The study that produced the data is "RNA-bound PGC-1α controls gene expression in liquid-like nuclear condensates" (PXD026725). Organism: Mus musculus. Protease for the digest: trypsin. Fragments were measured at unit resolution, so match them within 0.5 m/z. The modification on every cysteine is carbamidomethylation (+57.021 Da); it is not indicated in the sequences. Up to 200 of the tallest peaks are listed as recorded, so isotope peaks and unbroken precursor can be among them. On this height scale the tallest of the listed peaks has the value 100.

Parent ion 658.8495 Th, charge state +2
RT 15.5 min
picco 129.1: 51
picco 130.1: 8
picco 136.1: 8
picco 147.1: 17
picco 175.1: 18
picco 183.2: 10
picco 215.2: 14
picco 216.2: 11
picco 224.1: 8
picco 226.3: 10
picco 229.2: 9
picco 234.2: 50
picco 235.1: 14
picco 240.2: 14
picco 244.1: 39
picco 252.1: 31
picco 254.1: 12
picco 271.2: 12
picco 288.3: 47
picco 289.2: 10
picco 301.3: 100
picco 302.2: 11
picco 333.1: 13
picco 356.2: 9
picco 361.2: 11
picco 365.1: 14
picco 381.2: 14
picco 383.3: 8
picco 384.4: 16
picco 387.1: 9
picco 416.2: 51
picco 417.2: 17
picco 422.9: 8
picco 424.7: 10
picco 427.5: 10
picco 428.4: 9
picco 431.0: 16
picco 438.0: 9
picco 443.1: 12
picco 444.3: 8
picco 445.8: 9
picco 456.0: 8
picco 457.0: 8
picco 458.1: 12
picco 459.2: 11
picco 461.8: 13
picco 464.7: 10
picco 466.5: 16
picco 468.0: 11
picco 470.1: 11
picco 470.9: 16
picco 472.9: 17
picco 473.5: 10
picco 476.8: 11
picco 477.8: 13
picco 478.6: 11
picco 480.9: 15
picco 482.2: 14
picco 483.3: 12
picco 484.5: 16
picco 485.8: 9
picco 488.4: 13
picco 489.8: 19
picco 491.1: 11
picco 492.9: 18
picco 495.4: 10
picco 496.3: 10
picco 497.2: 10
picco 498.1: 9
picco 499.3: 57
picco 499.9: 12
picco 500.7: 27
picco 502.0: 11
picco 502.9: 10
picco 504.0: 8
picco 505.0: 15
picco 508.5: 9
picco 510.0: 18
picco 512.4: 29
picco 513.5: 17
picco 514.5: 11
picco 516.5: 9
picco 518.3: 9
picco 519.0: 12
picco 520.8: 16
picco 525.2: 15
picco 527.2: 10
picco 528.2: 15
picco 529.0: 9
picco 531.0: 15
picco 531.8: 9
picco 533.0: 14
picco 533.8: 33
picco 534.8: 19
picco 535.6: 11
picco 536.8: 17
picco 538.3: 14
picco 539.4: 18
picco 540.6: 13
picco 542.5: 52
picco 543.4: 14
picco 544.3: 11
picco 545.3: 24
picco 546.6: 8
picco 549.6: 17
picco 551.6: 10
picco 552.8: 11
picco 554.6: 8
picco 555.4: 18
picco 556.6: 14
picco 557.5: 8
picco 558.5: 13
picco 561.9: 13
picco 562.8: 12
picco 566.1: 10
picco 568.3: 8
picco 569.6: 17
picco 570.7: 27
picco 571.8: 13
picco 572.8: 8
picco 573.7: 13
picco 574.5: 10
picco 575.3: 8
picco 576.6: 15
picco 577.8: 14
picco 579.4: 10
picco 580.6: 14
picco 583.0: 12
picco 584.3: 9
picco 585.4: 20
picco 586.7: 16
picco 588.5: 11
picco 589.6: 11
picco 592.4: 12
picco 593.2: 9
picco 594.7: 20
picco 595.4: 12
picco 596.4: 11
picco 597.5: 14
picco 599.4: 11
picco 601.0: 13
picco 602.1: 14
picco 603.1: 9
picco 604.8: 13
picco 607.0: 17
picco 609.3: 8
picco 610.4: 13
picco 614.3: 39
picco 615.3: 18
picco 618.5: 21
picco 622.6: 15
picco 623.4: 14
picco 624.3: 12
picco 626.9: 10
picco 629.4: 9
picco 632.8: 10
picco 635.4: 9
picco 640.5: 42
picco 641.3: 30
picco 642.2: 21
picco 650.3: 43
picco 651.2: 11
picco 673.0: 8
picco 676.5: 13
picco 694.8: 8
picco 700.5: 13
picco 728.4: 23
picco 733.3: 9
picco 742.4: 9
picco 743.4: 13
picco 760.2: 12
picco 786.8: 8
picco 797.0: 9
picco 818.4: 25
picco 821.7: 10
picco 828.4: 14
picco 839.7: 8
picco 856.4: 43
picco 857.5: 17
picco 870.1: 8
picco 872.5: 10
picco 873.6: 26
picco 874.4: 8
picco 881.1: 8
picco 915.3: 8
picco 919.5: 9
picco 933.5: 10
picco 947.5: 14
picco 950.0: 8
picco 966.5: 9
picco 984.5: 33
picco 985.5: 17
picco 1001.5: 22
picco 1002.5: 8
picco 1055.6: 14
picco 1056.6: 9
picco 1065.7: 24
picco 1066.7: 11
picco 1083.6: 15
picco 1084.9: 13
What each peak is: 129.1 = y1-H2O, 147.1 = y1, 234.2 = y2, 271.2 = b2, 333.1 = y3, 499.3 = b4, 542.5 = b9++, 614.3 = b5, 615.3 = b5 M+1, 650.3 = p-H2O++, 728.4 = b6, 818.4 = y7, 856.4 = b7, 857.5 = b7 M+1, 933.5 = y8, 966.5 = b8-H2O, 984.5 = b8, 985.5 = b8 M+1, 1083.6 = b9
Sequence: NRIN[Deamidated]DNQKVSK 80% or N[Deamidated]RINDNQKVSK 15%
The site of the modification is ambiguous.
Taxon: Mus musculus | Observed mass: 1315.684 Da